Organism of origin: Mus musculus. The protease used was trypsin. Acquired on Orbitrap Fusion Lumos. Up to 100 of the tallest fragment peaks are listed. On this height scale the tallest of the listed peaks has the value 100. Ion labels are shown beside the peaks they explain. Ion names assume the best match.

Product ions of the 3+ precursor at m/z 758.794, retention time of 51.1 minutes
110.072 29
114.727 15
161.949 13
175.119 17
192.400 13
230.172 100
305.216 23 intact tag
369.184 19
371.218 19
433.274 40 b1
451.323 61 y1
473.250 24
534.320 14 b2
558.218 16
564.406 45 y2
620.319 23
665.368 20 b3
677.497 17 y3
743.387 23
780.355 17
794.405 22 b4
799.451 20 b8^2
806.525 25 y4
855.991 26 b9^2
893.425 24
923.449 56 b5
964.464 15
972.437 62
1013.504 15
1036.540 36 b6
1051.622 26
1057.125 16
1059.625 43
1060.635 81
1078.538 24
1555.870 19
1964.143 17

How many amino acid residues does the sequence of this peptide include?
The peptide is 11 residues long.

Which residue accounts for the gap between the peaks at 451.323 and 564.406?
They sit 113.083 apart, and that matches leucine or isoleucine (L/I) (residue mass 113.084).

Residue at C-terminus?
K = lysine.

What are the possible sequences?
1. (tmtpro)-QTMEELK(tmtpro)ELLK(tmtpro): high, 99%